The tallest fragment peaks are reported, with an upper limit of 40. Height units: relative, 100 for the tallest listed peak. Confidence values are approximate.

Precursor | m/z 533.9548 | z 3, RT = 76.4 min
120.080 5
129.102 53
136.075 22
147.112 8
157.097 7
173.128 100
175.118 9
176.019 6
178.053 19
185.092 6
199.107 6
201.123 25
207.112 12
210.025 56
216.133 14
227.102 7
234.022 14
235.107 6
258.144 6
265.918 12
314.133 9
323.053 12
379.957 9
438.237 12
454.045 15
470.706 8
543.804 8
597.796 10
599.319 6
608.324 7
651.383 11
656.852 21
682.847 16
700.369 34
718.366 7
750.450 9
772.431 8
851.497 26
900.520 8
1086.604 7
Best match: SISPEWKQQLQQK (99%)
PTMs: none; Chemical formula: C71H114N20O22; Error: +0.6 ppm; Order not shown by the fragments: S1-I2, Q8-L10
Peak assignments: a2 (173.128) | y1-H2O (129.102) | y11²⁺ (700.369) | b2 (201.123) | y10²⁺ (656.852) | y10³⁺ (438.237) | internal SPE (314.133) | y8²⁺ (543.804) | y6 (772.431) | y1 (147.112) | y7 (900.520) | b12-H2O²⁺ (718.366) | y9²⁺ (608.324) | y8 (1086.604) | y2-NH3 (258.144) | b10²⁺ (599.319)

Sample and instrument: Organisms in this study: Homo sapiens and Mus musculus. Peptides were generated by digestion with trypsin. The peptides were measured on Q Exactive.